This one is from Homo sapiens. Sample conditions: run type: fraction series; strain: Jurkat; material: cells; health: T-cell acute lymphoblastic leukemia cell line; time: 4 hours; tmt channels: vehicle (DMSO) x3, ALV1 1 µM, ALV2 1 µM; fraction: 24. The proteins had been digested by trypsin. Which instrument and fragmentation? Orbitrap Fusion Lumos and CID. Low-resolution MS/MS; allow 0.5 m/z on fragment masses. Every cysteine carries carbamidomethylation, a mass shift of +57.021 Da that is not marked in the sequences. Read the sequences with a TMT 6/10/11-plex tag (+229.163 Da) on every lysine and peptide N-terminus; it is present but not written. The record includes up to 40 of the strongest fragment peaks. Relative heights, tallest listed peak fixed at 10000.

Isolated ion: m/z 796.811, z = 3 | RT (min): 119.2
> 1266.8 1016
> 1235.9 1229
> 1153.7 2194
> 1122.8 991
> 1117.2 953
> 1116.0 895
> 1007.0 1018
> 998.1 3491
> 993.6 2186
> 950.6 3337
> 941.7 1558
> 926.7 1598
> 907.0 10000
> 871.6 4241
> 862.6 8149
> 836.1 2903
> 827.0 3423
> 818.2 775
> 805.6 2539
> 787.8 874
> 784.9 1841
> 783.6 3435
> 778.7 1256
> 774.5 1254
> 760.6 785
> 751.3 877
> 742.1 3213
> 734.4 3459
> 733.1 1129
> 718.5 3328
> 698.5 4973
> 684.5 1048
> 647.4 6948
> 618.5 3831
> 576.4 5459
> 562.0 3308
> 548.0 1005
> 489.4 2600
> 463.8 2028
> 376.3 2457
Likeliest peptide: EKPLPVICSTSAASLK - very strong
Elemental formula: C98[13C]12H189N22[15N]3O30S
Calculated mass: 2387.4067 Da
Share of listed intensity explained: 85%
Cleavages seen: 11 of 15
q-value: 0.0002
Taxon: Homo sapiens
Stretches of unproven order: E1-L4, P5-V6
Ions assigned: 376.3 [y1]; 463.8 [b4(2+)]; 489.4 [y2]; 562.0 [b6(2+)]; 576.4 [y3]; 618.5 [b7(2+)]; 647.4 [y4]; 698.5 [b8(2+) or b2-H2O]; 718.5 [y5]; 733.1 [b9-H2O(2+)]; 742.1 [b9(2+)]; 783.6 [b10-H2O(2+)]; 805.6 [y6]; 827.0 [b11-H2O(2+)]; 836.1 [b11(2+)]; 862.6 [b12-H2O(2+)]; 871.6 [b12(2+)]; 907.0 [b13(2+)]; 926.7 [b4]; 941.7 [b14-H2O(2+)]; 950.6 [b14(2+)]; 993.6 [y8]; 998.1 [b15-H2O(2+)]; 1122.8 [b6]; 1153.7 [y9]; 1235.9 [b7]; 1266.8 [y10]